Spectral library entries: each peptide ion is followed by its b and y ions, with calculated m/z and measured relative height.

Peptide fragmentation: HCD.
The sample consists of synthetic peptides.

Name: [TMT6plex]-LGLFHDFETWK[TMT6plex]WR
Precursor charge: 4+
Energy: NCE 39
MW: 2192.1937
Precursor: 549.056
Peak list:
175.1190 170 (y1) | 343.2543 120 (b1) | 359.7317 10 (y3(2+)) | 361.1983 50 (y2) | 399.2472 70 (b5(2+))
400.2757 640 (b2) | 452.7714 40 (y4(2+)) | 456.7607 290 (b6(2+)) | 503.2952 160 (y5(2+)) | 511.9315 110 (y9(3+))
513.3598 1000 (b3) | 530.2949 30 (b7(2+)) | 567.8165 110 (y6(2+)) | 594.8162 30 (b8(2+)) | 617.6562 10 (y12(3+))
641.3507 510 (y7(2+)) | 660.4282 640 (b4) | 698.8642 620 (y8(2+)) | 718.4562 20 (y3) | 767.3936 140 (y9(2+))
797.4871 10 (b5) | 840.9279 40 (y10(2+)) | 904.5355 30 (y4) | 912.5141 10 (b6) | 925.9806 10 (y12(2+))
1005.5831 40 (y5) | 1134.6257 20 (y6) | 1281.6942 20 (y7) | 1396.7211 30 (y8)
$$$$

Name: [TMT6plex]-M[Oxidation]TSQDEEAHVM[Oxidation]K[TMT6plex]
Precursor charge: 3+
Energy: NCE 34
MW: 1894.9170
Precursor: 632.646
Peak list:
376.2757 364 (y1) | 380.2229 909 (y4(2+)) | 415.7414 727 (y5(2+)) | 480.2627 182 (y6(2+)) | 523.3112 909 (y2)
544.7840 273 (y7(2+)) | 602.2975 182 (y8(2+)) | 622.3796 818 (y3) | 637.7797 1000 (b9(2+)) | 687.3138 364 (b10(2+))
693.3439 91 (b4) | 709.8428 182 (y10(2+)) | 759.4385 182 (y4) | 808.3708 273 (b5) | 937.4135 91 (b6)
1066.4561 273 (b7) | 1137.4932 455 (b8)
$$$$

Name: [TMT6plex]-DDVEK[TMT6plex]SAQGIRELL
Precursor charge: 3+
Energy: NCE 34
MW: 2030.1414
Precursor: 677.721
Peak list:
132.1019 111 (y1) | 245.1860 111 (y2) | 345.1971 389 (b1) | 460.2241 1000 (b2) | 523.3001 333 (b5(2+))
530.3297 56 (y4) | 559.2925 167 (b3) | 566.8162 333 (b6(2+)) | 602.3347 556 (b7(2+)) | 666.3640 556 (b8(2+))
688.3351 278 (b4) | 694.8748 778 (b9(2+)) | 700.4352 222 (y6) | 736.9354 222 (y11(2+)) | 751.4167 389 (b10(2+))
786.4695 889 (y12(2+)) | 828.4938 111 (y7) | 843.9830 444 (y13(2+)) | 899.5309 111 (y8) | 986.5629 167 (y9)
$$$$

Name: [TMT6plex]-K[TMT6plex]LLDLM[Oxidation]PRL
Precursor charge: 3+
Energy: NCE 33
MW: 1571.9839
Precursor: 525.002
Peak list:
132.1019 20 (y1) | 294.2177 140 (b1(2+)) | 350.7597 140 (b2(2+)) | 385.2558 60 (y3) | 407.3018 140 (b3(2+))
464.8152 1000 (b4(2+)) | 521.3572 230 (b5(2+)) | 532.2912 40 (y4) | 594.8749 170 (b6(2+)) | 643.4014 20 (b7(2+))
645.3752 130 (y5) | 760.4022 20 (y6) | 873.4863 10 (y7)
$$$$

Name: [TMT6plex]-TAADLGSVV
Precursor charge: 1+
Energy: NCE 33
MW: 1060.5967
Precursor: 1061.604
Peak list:
331.2179 160 (b1) | 402.2550 210 (b2) | 473.2921 190 (b3) | 588.3190 1000 (b4) | 701.4031 260 (b5)
758.4246 220 (b6) | 845.4566 360 (b7) | 944.5250 150 (b8)
$$$$

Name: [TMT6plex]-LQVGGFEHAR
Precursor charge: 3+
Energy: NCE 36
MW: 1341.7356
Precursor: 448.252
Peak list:
175.1190 190 (y1) | 192.1111 110 (y3(2+)) | 246.1561 170 (y2) | 256.6324 20 (y4(2+)) | 330.1666 50 (y5(2+))
343.2543 460 (b1) | 358.6774 40 (y6(2+)) | 383.2150 360 (y3) | 387.1881 40 (y7(2+)) | 471.3128 1000 (b2)
512.2576 290 (y4) | 570.3813 80 (b3) | 627.4027 110 (b4) | 659.3260 90 (y5) | 684.4242 230 (b5)
716.3475 160 (y6) | 773.3689 350 (y7) | 831.4926 30 (b6) | 872.4373 40 (y8) | 960.5352 20 (b7)
$$$$

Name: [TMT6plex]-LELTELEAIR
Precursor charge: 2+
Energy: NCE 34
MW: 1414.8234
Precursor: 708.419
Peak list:
175.1190 1000 (y1) | 288.2030 70 (y2) | 343.2543 510 (b1) | 359.2401 680 (y3) | 472.2969 520 (b2)
488.2827 50 (y4) | 585.3809 210 (b3) | 601.3668 360 (y5) | 686.4286 410 (b4) | 730.4094 80 (y6)
815.4712 470 (b5) | 831.4570 150 (y7) | 928.5552 170 (b6) | 944.5411 200 (y8) | 1057.5979 270 (b7)
1073.5837 230 (y9) | 1128.6350 240 (b8) | 1241.7190 90 (b9)
$$$$

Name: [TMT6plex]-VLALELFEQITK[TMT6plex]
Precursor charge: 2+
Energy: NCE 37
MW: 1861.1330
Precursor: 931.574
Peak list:
329.2386 910 (b1) | 376.2757 510 (y1) | 442.3227 740 (b2) | 477.3234 670 (y2) | 513.3598 900 (b3)
590.4075 320 (y3) | 626.4438 500 (b4) | 718.4661 360 (y4) | 755.4865 1000 (b5) | 847.5087 320 (y5)
868.5705 610 (b6) | 994.5771 450 (y6) | 1015.6389 270 (b7) | 1107.6611 340 (y7) | 1144.6815 310 (b8)
1236.7037 300 (y8) | 1272.7401 250 (b9) | 1349.7878 240 (y9) | 1385.8242 100 (b10) | 1420.8250 240 (y10)
1486.8718 50 (b11) | 1533.9089 280 (y11)
$$$$

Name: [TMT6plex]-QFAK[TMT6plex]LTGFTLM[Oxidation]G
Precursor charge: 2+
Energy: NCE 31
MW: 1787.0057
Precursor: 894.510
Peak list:
223.0747 120 (y2) | 336.1588 60 (y3) | 358.2288 150 (b1) | 437.2065 30 (y4) | 505.2972 70 (b2)
574.3656 150 (b6(2+)) | 576.3343 50 (b3) | 584.2748 10 (y5) | 602.8763 120 (b7(2+)) | 641.2963 10 (y6)
676.4105 390 (b8(2+)) | 726.9344 1000 (b9(2+)) | 742.3440 10 (y7) | 783.4764 960 (b10(2+)) | 855.4280 10 (y8)
856.9941 380 (b11(2+)) | 933.5922 120 (b4) | 1046.6763 110 (b5) | 1147.7240 100 (b6) | 1204.7454 70 (b7)
1212.6859 30 (y9) | 1283.7230 30 (y10) | 1351.8138 120 (b8) | 1430.7915 60 (y11) | 1452.8615 80 (b9)
1565.9456 80 (b10)
$$$$

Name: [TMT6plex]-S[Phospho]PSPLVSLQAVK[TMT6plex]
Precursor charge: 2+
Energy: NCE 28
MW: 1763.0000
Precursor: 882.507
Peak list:
376.2757 460 (y1) | 397.1686 1000 (b1) | 475.3441 140 (y2) | 546.3813 160 (y3) | 581.2534 40 (b3)
592.3842 50 (y9(2+)) | 674.4398 120 (y4) | 684.4266 30 (y11(2+)) | 787.5239 90 (y5) | 791.3902 60 (b5)
874.5559 280 (y6) | 890.4586 100 (b6) | 973.6243 90 (y7) | 1086.7084 20 (y8) | 1090.5747 10 (b8)
1183.7612 200 (y9) | 1218.6333 20 (b9) | 1270.7932 20 (y10) | 1289.6704 20 (b10) | 1367.8459 370 (y11)
1388.7388 40 (b11)
$$$$

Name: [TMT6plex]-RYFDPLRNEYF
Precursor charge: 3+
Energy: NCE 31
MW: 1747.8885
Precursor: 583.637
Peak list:
166.0863 40 (y1) | 406.2186 1000 (b4(2+)) | 511.2870 10 (b6(2+)) | 710.8804 20 (b9(2+)) | 792.4120 20 (b10(2+))
811.4300 30 (b4) | 938.4730 550 (y7)
$$$$